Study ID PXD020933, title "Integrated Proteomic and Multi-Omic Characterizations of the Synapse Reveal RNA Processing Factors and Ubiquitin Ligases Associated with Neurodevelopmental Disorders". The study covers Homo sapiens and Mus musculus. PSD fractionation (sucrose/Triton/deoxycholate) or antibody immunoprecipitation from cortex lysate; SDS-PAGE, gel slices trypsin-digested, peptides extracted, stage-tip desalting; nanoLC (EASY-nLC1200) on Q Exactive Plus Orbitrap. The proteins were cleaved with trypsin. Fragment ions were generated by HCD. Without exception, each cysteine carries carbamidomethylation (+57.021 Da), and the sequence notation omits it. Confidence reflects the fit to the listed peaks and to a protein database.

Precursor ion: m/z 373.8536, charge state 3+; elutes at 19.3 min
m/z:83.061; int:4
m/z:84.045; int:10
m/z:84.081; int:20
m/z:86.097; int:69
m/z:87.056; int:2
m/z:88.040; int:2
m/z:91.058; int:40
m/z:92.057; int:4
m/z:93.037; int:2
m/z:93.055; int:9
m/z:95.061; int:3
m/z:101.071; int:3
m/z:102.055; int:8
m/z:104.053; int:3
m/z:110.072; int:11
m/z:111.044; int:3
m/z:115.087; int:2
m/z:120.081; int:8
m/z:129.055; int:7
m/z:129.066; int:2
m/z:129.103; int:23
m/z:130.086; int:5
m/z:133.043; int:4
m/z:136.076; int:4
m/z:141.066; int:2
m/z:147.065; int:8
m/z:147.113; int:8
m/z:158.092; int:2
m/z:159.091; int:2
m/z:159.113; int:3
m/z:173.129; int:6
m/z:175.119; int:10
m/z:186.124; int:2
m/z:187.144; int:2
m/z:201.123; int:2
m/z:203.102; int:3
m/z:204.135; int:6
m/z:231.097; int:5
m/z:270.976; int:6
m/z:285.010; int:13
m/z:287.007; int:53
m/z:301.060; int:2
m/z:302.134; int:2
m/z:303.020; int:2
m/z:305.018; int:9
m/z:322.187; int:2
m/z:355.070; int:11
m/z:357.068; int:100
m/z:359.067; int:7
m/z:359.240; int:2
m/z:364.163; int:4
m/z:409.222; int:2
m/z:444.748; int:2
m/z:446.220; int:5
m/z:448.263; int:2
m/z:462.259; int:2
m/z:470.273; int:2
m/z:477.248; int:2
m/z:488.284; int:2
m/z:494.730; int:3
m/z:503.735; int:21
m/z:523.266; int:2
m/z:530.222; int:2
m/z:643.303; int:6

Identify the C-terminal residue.
Residue: lysine (K).

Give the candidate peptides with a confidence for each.
LDREEICGK (85%); alternatively IDREEICGK (15%)
I/L variants: identical fragment masses.

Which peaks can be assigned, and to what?
84.045 (imm E-H2O), 84.081 (imm K-NH3), 86.097 (imm L/I), 88.040 (imm D), 102.055 (imm E), 129.103 (y1-H2O), 130.086 (y1-NH3), 133.043 (imm C(cam)), 147.113 (y1), 186.124 (y2-H2O), 201.123 (a2), 204.135 (y2), 364.163 (y3), 446.220 (y7 2+), 477.248 (y4), 494.730 (y8-H2O 2+), 503.735 (y8 2+), 530.222 (DREE internal), 643.303 (b5)

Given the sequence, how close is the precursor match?
The expected m/z is 373.8536, making the error 0.0 ppm.

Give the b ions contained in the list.
b5.

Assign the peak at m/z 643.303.
The peak at m/z 643.303 comes from b5, that is, the first 5 residues (LDREE), charge 1+.